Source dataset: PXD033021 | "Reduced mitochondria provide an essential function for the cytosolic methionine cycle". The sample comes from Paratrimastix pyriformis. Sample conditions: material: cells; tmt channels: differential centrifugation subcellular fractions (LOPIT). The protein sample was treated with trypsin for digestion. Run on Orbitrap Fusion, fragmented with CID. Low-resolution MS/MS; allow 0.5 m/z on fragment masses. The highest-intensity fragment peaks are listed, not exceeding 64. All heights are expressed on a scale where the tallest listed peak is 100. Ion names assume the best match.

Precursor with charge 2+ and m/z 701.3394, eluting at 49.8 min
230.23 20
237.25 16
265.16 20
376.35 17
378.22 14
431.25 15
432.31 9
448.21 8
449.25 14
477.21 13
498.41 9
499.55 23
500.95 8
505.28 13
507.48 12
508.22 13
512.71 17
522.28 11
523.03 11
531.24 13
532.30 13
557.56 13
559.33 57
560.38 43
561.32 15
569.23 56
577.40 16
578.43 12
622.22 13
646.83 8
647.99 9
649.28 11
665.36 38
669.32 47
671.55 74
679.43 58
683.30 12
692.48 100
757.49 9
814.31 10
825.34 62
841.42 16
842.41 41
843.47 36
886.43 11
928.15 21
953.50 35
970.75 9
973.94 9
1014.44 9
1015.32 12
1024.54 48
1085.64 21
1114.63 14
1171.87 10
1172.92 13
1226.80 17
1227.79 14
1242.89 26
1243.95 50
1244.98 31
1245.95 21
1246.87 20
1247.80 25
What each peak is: a2 = 237.25, b2 = 265.16, y1 = 376.35, b3 = 378.22, b4-H2O = 431.25, b4 = 449.25, y2 = 505.28, b5-H2O = 559.33, y7++ = 569.23, b5 = 577.40, y3 = 665.36, precursor-H2O++ = 692.48, y4 = 825.34, y5 = 953.50, y6 = 1024.54
Top hit: TYIAQC[+57.0215]C[+57.0215]EK[+229.1629] (prob. 99%)
Modifications: carbamidomethylation on C6, carbamidomethylation on C7 and a TMT 6/10/11-plex tag on K9; Chemical formula: C56[13C]4H97N14[15N]O19S2; Calculated mass: 1400.6631 Da; Matched intensity: 36%; Backbone bonds with an ion: 7 of 8; From protein: Clathrin heavy chain (PAPYR_10260, A0ABQ8U846); Taxon: Paratrimastix pyriformis; Measured neutral mass: 1400.664 Da